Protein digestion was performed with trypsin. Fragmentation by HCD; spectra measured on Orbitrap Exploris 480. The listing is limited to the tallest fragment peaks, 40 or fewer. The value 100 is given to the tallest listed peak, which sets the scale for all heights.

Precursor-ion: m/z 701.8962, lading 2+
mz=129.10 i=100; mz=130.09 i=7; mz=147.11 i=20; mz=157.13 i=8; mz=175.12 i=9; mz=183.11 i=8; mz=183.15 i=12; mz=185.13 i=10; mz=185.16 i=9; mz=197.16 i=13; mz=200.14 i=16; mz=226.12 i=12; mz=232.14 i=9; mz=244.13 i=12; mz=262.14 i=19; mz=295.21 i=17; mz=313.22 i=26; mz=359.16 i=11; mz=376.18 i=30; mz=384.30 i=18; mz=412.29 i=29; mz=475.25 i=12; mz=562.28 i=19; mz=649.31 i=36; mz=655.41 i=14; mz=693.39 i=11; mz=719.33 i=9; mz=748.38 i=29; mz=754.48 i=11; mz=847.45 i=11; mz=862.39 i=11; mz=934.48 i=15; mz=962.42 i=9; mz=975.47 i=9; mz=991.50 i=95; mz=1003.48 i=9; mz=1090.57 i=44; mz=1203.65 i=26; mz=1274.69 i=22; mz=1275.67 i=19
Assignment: KALVGSVVSSVNDK (0.99)
Chemical formula: C60H107N17O21
Theoretical neutral mass: 1401.7827 Da
Mass error: -3.5 ppm
Explained intensity: 84%
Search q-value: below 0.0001
Observed mass: 1401.778 Da
Labelled peaks: y1-H2O at 129.10, y10 at 991.50, y11 at 1090.57, y6 at 649.31, y3 at 376.18, b4 at 412.29, y7 at 748.38, b3 at 313.22, y12 at 1203.65, y13 at 1274.69, y1 at 147.11, y5 at 562.28, y2 at 262.14, a4 at 384.30, b3-H2O at 295.21, b2 at 200.14, y9 at 934.48, b7 at 655.41, y2-H2O at 244.13, y4 at 475.25, precursor-NH3++ at 693.39, y8 at 847.45, y3-NH3 at 359.16, b8 at 754.48, int. AL at 185.13, int. AL-CO at 157.13, b2-NH3 at 183.11, y1-NH3 at 130.09